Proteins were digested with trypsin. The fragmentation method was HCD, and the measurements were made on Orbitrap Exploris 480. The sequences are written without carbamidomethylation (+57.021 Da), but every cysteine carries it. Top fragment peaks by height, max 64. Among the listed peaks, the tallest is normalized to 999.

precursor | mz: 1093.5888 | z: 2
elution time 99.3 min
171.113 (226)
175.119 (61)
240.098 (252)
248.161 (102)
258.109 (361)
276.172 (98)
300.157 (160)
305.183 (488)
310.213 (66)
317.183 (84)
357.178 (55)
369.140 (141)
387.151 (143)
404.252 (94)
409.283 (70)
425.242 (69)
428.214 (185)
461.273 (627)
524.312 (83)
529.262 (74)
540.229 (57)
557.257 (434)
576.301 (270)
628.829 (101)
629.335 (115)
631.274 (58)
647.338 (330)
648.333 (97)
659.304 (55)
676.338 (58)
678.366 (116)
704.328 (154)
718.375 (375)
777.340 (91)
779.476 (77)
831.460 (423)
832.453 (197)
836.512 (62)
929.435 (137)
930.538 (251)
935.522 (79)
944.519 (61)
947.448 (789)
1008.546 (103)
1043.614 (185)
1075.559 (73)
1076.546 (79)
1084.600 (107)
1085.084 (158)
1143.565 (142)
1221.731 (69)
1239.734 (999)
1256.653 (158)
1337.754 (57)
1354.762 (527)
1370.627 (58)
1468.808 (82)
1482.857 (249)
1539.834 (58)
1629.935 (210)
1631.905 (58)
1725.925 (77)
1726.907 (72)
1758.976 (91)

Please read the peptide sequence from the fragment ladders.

The precursor at m/z 1093.5888, charge 2+, has a neutral mass of 2185.163 Da.

y ladder, read from the C-terminal end, beginning with water plus a proton (19.018):
y2 248.161: +229.143 = a mass that would fit K + T
y3 305.183: +57.022 = G
y4 404.252: +99.069 = V
y5 461.273: +57.021 = G
y6 576.301: +115.028 = D
y7 647.338: +71.037 = A
y8 718.375: +71.037 = A
y9 831.460: +113.085 = L/I
y11 1043.614: +212.154 = a mass that would fit L/I + V
y13 1239.734: +196.120 = a mass that would fit P + V
y14 1354.762: +115.028 = D
y15 1482.857: +128.095 = K
y16 1629.935: +147.078 = F
y17 1758.976: +129.041 = E
Last y ion to whole peptide (MH+): 427.19 = a gap of unknown composition

From a start of one proton (1.007), the b ions read from the N-terminal end:
b2 171.113: +170.106 = a mass that would fit A + V, or G + L/I
b3 300.157: +129.044 = E
b4 428.214: +128.057 = Q
b5 557.257: +129.043 = E
b6 704.328: +147.071 = F
b8 947.448: +243.120 = a mass that would fit D + K, or G + W, or R + S
b10 1143.565: +196.117 = a mass that would fit P + V
b11 1256.653: +113.088 = L/I
b13 1468.808: +212.155 = a mass that would fit L/I + V
b14 1539.834: +71.026 = A

The complement of y 831.460 lies 99.06 from b 1256.653: V

These steps get as far as [gap 170.106]EQEFKD[gap 196.117]LVLAADGVG[gap 229.143], leaving the gaps open. Read L as L or I.

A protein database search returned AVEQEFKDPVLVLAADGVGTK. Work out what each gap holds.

AV weighs 170.106, for the gap of 170.106.
PV weighs 196.121, for the gap of 196.117.
TK weighs 229.143, for the gap of 229.143.
Calculated mass 2185.163 Da; observed 2185.163 Da.

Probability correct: 0.99
Identified fragments:
171.113  b2
240.098  int. EQ-H2O
248.161  y2
258.109  int. EQ
276.172  int. FK
300.157  b3
305.183  y3
310.213  int. PVL
357.178  int. VEQ
369.140  int. EQE-H2O
387.151  int. EQE
404.252  y4
409.283  int. PVLV
425.242  int. DPVL
428.214  b4
461.273  y5
529.262  a5
540.229  b5-NH3
557.257  b5
576.301  y6
628.829  b11++
629.335  b11++ isotope
647.338  y7
678.366  b12++
704.328  b6
718.375  y8
831.460  y9
929.435  b8-H2O
947.448  b8
1008.546  y19++
1043.614  y11
1085.084  precursor-NH3++
1143.565  b10
1221.731  y13-H2O
1239.734  y13
1256.653  b11
1354.762  y14
1468.808  b13
1482.857  y15
1539.834  b14
1629.935  y16
1725.925  b16
1758.976  y17